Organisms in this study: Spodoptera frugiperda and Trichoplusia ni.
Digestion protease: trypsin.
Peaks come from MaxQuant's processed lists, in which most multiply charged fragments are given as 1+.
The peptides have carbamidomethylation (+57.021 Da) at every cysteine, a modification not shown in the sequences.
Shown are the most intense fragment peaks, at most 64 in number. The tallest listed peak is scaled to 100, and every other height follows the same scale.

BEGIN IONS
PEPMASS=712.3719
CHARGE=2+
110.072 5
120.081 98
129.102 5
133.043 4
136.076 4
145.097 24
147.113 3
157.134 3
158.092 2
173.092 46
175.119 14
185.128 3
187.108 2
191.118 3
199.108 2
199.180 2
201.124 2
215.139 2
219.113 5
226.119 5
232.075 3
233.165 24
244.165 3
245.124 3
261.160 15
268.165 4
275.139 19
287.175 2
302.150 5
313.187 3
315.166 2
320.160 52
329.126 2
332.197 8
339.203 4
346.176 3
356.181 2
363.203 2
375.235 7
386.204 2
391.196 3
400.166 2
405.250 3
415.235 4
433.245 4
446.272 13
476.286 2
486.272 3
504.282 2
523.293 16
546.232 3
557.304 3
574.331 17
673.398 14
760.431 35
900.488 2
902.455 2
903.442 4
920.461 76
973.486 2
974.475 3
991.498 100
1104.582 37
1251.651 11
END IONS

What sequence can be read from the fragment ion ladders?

Precursor (2+) at m/z 712.3719: neutral mass 1422.729 Da.

y ions read from the C-terminal end; the starting point is water plus a proton (19.018):
y1 175.119: +156.101 = R
y3 375.235: +200.116 = possibly L/I + S, or T + V
y4 446.272: +71.037 = A
y5 574.331: +128.059 = Q
y6 673.398: +99.067 = V
y7 760.431: +87.033 = S
y8 920.461: +160.030 = C(+57.02)
y9 991.498: +71.037 = A
y10 1104.582: +113.084 = L/I
y11 1251.651: +147.069 = F
Step from the last y ion to MH+: 172.09 = possibly A + T

Reading the b ions from the N-terminus, with a proton (1.007) as the start:
b2 173.092: +172.085 = possibly A + T
b3 320.160: +147.068 = F
b4 433.245: +113.085 = L/I
b5 504.282: +71.037 = A

Result: [172.085]FLACSVQA[200.116]R, incomplete where a mass is shown. Each L may be isoleucine.

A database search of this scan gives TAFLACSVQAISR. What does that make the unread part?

172.085: TA, 172.085 by calculation
200.116: IS, 200.116 by calculation
Calculated mass 1422.729 Da; observed 1422.729 Da.

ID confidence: 99%
Marked peaks: 120.08 -> imm F, 133.04 -> imm C(cam), 145.10 -> a2, 157.13 -> internal-LA-CO, 158.09 -> y1-NH3, 173.09 -> b2, 175.12 -> y1, 185.13 -> internal-LA, 187.11 -> internal-SV, 191.12 -> internal-AF-CO, 201.12 -> internal-IS, 219.11 -> internal-AF, 232.08 -> internal-AC, 233.17 -> internal-FL-CO, 245.12 -> y2-NH3, 261.16 -> internal-FL, 302.15 -> b3-H2O, 313.19 -> internal-QAI, 315.17 -> internal-SVQ, 320.16 -> b3, 332.20 -> internal-AFL, 375.24 -> y3, 386.20 -> internal-SVQA, 405.25 -> a4, 415.24 -> b4-H2O, 433.25 -> b4, 446.27 -> y4, 476.29 -> a5, 486.27 -> b5-H2O, 504.28 -> b5, 557.30 -> y5-NH3, 574.33 -> y5, 673.40 -> y6, 760.43 -> y7, 902.46 -> y8-H2O, 903.44 -> y8-NH3, 920.46 -> y8, 973.49 -> y9-H2O, 974.48 -> y9-NH3, 991.50 -> y9, 1104.58 -> y10, 1251.65 -> y11